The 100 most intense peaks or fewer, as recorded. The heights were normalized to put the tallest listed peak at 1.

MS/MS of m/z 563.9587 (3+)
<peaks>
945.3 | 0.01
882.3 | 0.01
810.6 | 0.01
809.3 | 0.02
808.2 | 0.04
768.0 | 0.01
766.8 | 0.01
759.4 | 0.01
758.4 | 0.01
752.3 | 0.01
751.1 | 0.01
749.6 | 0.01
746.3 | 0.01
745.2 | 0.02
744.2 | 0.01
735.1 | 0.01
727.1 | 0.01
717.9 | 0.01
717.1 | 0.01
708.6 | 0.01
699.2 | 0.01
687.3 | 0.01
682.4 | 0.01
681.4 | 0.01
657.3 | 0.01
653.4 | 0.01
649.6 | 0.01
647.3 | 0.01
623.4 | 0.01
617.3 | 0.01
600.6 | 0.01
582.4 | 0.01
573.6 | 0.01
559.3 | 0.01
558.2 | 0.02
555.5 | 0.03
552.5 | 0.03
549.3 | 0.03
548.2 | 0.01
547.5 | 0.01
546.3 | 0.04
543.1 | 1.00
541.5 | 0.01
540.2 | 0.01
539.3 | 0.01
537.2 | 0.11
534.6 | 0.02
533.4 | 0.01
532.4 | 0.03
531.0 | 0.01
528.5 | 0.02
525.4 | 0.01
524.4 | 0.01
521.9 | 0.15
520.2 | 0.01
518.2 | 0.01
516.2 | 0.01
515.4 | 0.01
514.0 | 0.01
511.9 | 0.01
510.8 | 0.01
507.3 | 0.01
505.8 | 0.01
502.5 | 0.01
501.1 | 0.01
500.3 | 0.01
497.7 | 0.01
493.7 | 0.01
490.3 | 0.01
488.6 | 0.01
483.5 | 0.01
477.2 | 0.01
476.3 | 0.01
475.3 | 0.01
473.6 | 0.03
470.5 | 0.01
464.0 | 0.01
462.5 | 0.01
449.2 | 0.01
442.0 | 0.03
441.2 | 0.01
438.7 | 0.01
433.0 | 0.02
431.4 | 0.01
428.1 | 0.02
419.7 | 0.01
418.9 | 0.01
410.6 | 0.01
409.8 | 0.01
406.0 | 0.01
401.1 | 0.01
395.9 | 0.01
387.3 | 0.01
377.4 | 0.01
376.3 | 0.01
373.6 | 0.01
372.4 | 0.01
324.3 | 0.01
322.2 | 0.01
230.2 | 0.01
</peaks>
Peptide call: [TMT6plex]-M[Oxidation]IGPTHGQM[Oxidation]TVTR (90%)
PTMs: a TMT 6/10/11-plex tag on the N-terminus, oxidation on M1 and oxidation on M9; Formula: C67[13C]4H121N20[15N]O22S2; Theoretical neutral mass: 1688.8541 Da; Precursor mass error: +0.1 ppm; Share of listed intensity explained: 9%; Backbone bonds with an ion: 3 of 12; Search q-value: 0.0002; Protein: Tyrosine-protein kinase JAK1 (JAK1, P23458); Measured neutral mass: 1688.854 Da; Order taken from the database: M1-T5, G7-Q8, M9-R13
Annotation: b6++ 442.0 | y8++ 473.6 | b8++ 534.6 | precursor-H2O+++ 558.2 | b5 745.2 | b5 iso1 746.3 | y7 808.2 | y7 iso1 809.3

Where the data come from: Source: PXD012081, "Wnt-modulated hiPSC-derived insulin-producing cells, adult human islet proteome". The sample is from Homo sapiens. The digestion used trypsin. The peptide ions were fragmented by CID; the mass spectrometer was Orbitrap Fusion. MS2 resolution: low (0.5 m/z tolerance).